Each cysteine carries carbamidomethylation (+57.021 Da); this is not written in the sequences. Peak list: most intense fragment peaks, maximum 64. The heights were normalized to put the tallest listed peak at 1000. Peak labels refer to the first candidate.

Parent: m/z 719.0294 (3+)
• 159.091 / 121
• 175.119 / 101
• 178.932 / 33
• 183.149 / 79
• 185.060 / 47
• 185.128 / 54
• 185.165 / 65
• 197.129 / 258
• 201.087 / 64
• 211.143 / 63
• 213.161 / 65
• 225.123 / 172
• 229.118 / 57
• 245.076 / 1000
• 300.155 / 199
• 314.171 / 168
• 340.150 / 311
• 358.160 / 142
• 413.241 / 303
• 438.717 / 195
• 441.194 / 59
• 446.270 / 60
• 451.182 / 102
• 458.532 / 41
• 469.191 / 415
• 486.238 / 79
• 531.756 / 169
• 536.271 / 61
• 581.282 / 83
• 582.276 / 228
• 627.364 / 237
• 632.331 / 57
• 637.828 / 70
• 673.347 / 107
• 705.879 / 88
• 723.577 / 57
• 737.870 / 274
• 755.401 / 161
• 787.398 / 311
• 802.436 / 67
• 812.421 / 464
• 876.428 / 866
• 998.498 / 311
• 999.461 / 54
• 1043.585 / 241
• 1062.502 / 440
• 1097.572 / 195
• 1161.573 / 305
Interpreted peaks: 159.091 = imm W | 175.119 = y(1) | 185.128 = int. AI | 185.165 = int. LV-CO | 197.129 = a(2) | 201.087 = int. EA | 213.161 = int. LV | 225.123 = b(2) | 229.118 = int. ID | 245.076 = int. DE | 300.155 = int. VEA | 314.171 = int. EAI | 340.150 = b(3) | 358.160 = int. IDE | 413.241 = int. LVEA | 438.717 = y(7)²⁺ | 451.182 = b(4)-H2O | 469.191 = b(4) | 486.238 = y(4)-H2O | 531.756 = y(8)²⁺ | 581.282 = y(9)²⁺ | 582.276 = b(5) | 632.331 = y(5) | 637.828 = y(10)²⁺ | 673.347 = y(11)²⁺ | 737.870 = y(12)²⁺ | 755.401 = y(13)-CH4SO²⁺ | 787.398 = y(13)²⁺ | 812.421 = y(7)-CH4SO | 876.428 = y(7) | 998.498 = y(8)-CH4SO | 1062.502 = y(8) | 1097.572 = y(9)-CH4SO | 1161.573 = y(9)
What it could be:
1) (pyro)-QIDELVEAIVWPM(ox)KEAER (firm)
Mods: cyclisation to pyroglutamate on the N-terminus and oxidation on M13 | Formula: C96H151N23O31S | Precursor error: -0.2 ppm | Matched intensity: 87% | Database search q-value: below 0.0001 | Neutral mass: 2154.066 Da | Residues whose order the peaks leave open: Q1-I2, P12-M13, K14-E17

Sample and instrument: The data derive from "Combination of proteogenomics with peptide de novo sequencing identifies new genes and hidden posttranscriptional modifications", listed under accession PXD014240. organism=Sordaria macrospora. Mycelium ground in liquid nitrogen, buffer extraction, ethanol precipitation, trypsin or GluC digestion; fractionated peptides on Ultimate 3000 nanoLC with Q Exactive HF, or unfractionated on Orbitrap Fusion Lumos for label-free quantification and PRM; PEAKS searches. Conditions of this sample: strain: R19027 (wild type); genotype: wild type; genome: PRJNA391581; material: mycelium; time: 7 days; medium: BMM liquid medium; method: trypsin digestion, pH 8. The protease here was trypsin.